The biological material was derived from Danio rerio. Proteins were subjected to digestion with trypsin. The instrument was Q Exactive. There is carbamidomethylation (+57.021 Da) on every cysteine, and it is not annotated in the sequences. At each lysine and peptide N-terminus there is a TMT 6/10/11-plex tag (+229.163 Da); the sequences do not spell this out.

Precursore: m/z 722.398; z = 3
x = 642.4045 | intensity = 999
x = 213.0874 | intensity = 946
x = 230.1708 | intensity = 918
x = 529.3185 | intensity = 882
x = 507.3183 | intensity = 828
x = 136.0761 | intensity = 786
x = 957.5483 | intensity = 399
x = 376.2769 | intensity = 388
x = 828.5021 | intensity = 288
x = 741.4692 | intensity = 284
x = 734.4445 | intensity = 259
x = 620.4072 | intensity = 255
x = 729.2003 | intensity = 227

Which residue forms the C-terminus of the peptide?
Lysine, symbol K.

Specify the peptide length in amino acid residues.
Residue count: 15.

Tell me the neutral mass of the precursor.
Multiplying (m/z − 1.00728) by 3 gives a neutral mass of 2164.172 Da.

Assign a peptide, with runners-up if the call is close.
{"ALDLVSEPDYVNLMK": 0.99}

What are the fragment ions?
136.0761 Y immonium, 213.0874 int. PD, 230.1708 tag ion, 376.2769 y_1+, 507.3183 y_2+, 529.3185 b_3+, 620.4072 y_3+, 642.4045 b_4+, 734.4445 y_4+, 741.4692 b_5+, 828.5021 b_6+, 957.5483 b_7+

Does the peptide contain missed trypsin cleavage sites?
Zero.

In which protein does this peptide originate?
Ubiquitin carboxyl-terminal hydrolase MINDY-3 (mindy3, A0AUR5), residues 335 to 349.